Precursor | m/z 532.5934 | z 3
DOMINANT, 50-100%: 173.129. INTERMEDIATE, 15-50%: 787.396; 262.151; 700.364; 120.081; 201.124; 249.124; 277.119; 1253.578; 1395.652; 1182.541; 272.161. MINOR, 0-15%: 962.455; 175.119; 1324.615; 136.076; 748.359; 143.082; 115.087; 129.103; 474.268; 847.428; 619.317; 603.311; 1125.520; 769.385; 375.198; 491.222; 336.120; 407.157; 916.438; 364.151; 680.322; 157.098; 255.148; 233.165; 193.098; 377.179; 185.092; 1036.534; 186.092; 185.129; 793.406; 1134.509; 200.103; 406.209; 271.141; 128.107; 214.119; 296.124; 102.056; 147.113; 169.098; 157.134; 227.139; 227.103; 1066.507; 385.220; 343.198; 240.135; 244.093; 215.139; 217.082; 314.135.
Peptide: SLAAAGYDVEKNN(deam)SR
Certainty: 99%
Alternatives: nothing close
Mods: deamidation on N13; Chemical formula: C66H106N20O26; Precursor error: -0.2 ppm; Explained intensity: 58%; Order not fixed by the main ion series: S1-L2
Peak identities:
175.119 → y1
262.151 → y2
377.179 → y3
491.222 → y4
619.317 → y5
748.359 → y6
847.428 → y7
962.455 → y8
1125.520 → y9
1182.541 → y10
1253.578 → y11
1324.615 → y12
1395.652 → y13
201.124 → b2
272.161 → b3
343.198 → b4
173.129 → a2
115.087 → internal AA-CO
143.082 → internal AA
157.134 → internal LA-CO
185.129 → internal LA
200.103 → internal AAG
214.119 → internal AAA
271.141 → internal AAAG
336.120 → internal GYD
407.157 → internal AGYD
102.056 → imm. E
136.076 → imm. Y

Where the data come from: Sampled organism(s): Mus musculus. Protease for the digest: trypsin. The data come from Q Exactive HF. Where isotope peaks gave a fragment's charge, it was converted to its singly charged m/z.